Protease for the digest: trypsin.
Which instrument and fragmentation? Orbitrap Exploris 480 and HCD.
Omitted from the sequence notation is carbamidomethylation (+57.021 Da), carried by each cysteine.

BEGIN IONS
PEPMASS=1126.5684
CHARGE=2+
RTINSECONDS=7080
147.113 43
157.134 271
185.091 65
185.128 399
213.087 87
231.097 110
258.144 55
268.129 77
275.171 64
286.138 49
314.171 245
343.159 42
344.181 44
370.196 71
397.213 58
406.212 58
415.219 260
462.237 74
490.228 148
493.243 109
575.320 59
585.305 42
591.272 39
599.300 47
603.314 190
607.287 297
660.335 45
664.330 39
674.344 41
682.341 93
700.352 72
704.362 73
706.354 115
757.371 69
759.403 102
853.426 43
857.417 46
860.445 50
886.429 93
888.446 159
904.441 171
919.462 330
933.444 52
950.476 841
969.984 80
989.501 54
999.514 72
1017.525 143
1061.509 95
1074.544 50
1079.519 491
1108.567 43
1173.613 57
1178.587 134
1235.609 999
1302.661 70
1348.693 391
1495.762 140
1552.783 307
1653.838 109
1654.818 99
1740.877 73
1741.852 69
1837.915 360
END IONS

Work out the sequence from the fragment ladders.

The precursor has m/z 1126.5684 and charge 2+, which gives a neutral mass of 2251.122 Da.

y series (read from the C-terminus; start 19.018, water plus a proton):
y1 147.113: +128.095 = K
y2 275.171: +128.058 = Q
y3 406.212: +131.041 = M
y4 493.243: +87.031 = S
y5 607.287: +114.044 = N
y6 706.354: +99.067 = V
y7 853.426: +147.072 = F
y8 950.476: +97.050 = P
y9 1079.519: +129.043 = E
y10 1178.587: +99.068 = V
y11 1235.609: +57.022 = G
y12 1348.693: +113.084 = L/I
y13 1495.762: +147.069 = F
y14 1552.783: +57.021 = G
y15 1653.838: +101.055 = T
y16 1740.877: +87.039 = S
y17 1837.915: +97.038 = P
MH+ exceeds the last y ion by 414.21, corresponding to residues left unassigned

The b-ion series, read from the N-terminus, with a start of 1.007 (one proton):
b2 185.128: +184.121 = possibly A + L/I (order not shown)
b3 314.171: +129.043 = E
b4 415.219: +101.048 = T
b6 599.300: +184.081 = possibly P + S (order not shown)
b7 700.352: +101.052 = T
b8 757.371: +57.019 = G
b9 904.441: +147.070 = F
b10 1017.525: +113.084 = L/I
b11 1074.544: +57.019 = G
b12 1173.613: +99.069 = V
b13 1302.661: +129.048 = E

That gives {184.121}ETPSTGFLGVEPFVNSMQK; these steps do not settle the rest. L is written for L/I.

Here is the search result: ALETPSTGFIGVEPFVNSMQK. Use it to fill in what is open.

184.121 Da is AL, whose residues add up to 184.121.
Total: 2251.119 Da calculated, 2251.122 Da from the precursor.

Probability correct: 0.99
Labelled peaks: y11 (1235.609) | y8 (950.476) | y9 (1079.519) | b2 (185.128) | y12 (1348.693) | y17 (1837.915) | y17(2+) (919.462) | y14 (1552.783) | y5 (607.287) | a2 (157.134) | b4 (415.219) | b3 (314.171) | int. PSTGFI (603.314) | b9 (904.441) | int. PSTGF (490.228) | b10 (1017.525) | y13 (1495.762) | y10 (1178.587) | y6 (706.354) | int. ET (231.097) | y15 (1653.838) | y4 (493.243) | y9-18 (1061.509) | b7-18 (682.341) | b9-18 (886.429) | int. ET-18 (213.087) | y18(2+) (969.984) | int. TPS-18 (268.129) | y16 (1740.877) | b10-18 (999.514) | b7 (700.352) | b13 (1302.661) | b8 (757.371) | int. PS (185.091) | y2 (275.171) | y3 (406.212) | b4-18 (397.213) | b12 (1173.613) | y2-17 (258.144) | y8-17 (933.444) | b11 (1074.544) | int. TPS (286.138) | b6 (599.300) | int. LET (344.181) | y1 (147.113) | y7 (853.426) | int. PSTG (343.159)